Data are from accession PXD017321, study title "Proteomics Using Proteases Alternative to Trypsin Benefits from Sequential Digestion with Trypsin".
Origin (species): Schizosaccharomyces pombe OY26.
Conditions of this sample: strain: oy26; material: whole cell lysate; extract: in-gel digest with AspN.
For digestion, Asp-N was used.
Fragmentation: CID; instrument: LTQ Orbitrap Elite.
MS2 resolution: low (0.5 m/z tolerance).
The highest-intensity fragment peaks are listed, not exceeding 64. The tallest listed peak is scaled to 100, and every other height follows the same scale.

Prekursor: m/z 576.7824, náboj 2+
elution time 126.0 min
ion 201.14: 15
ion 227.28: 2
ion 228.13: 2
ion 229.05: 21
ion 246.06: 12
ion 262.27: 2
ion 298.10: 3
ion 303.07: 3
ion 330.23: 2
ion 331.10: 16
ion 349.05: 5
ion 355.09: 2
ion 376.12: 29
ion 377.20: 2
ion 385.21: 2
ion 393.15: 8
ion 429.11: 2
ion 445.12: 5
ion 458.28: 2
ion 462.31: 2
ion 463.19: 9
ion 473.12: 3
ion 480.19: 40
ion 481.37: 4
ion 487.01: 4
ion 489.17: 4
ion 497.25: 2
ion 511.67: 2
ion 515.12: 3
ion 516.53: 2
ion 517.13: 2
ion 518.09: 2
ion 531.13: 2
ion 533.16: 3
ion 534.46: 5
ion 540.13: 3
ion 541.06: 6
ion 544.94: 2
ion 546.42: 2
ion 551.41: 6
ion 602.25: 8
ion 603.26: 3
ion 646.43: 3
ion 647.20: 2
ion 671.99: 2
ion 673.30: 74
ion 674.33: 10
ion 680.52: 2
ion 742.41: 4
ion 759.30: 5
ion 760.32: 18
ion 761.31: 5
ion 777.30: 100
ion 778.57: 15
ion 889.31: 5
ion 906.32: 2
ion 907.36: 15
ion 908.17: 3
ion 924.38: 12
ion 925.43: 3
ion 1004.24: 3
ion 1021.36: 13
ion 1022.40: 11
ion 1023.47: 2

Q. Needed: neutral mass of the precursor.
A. From (m/z − 1.00728) × 2 we get 1151.550 Da.

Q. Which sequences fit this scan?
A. DLFPEASFNL
Posterior probability: 99%

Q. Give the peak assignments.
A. a(2) (201.14); b(2) (229.05); y(2) (246.06); b(3) (376.12); b(3) 13C (377.20); y(3) (393.15); a(4) (445.12); y(4)-NH3 (463.19); b(4) (473.12); y(4) (480.19); y(4) 13C (481.37); y(5)-H2O (533.16); b(5) (602.25); b(5) 13C (603.26); b(6) (673.30); b(6) 13C (674.33); b(7)-H2O (742.41); y(7)-H2O (759.30); b(7) (760.32); b(7) 13C (761.31); y(7) (777.30); b(8)-H2O (889.31); b(8) (907.36); b(8) 13C (908.17); y(8) (924.38); y(8) 13C (925.43); b(9) (1021.36)

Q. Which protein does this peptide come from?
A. Large ribosomal subunit protein uL16A (rpl1001, Q09127), residues 211 to 220; the same sequence is also encoded elsewhere (other genes: 1).

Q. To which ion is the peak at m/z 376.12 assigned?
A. m/z 376.12 is assigned as b(3), that is, the first 3 residues (DLF), charge 1+.

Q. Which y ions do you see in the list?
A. y2, y3, y4, y7 and y8.

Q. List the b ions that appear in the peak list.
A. b2, b3, b4, b5, b6, b7, b8 and b9.